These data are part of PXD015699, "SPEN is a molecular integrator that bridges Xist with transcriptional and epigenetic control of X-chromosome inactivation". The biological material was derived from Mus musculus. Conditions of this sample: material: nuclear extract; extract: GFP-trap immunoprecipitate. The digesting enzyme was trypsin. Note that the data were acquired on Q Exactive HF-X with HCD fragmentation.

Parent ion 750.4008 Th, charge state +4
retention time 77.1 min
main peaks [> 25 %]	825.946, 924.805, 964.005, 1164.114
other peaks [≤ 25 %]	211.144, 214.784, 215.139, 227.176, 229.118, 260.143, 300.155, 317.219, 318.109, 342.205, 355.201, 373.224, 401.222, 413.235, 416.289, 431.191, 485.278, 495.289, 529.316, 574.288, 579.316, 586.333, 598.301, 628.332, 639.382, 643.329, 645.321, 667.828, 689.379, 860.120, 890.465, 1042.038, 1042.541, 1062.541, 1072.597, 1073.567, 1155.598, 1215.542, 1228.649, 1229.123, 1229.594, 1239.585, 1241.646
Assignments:
ion	m/z
y3 +LGK	317.22
y4 +V	416.29
y11²⁺	639.38
y14²⁺ +DEE	825.95
y15²⁺ +E	890.47
y16²⁺ +F	964.01
y18²⁺ +GV	1042.04
y20²⁺ +PF	1164.11
y24³⁺	924.81
b2 +LI	227.18
b3 +D	342.21
b4 +A	413.24
b10	1072.60
y20-NH3²⁺	1155.60
internal-ID	229.12
internal-MK	260.14
internal-IDA	300.16
internal-KPF	373.22
internal-PFGV	401.22
y18²⁺ M+1	1042.54
Likeliest peptide: LIDAMKPFGVFEDEEELNHRLVVLGK - probable
Formula: C136H216N34O40S | Mass error: +3.6 ppm | Bonds covered: 11 of 25 | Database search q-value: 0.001 | From protein: Poly(A) polymerase gamma (Papolg, Q6PCL9) | Location: 41-66 | Precursor neutral mass: 2997.574 Da | Order not shown by the fragments: M5-K6, P7-F8, G9-V10, D13-E15, E16-V22, L24-K26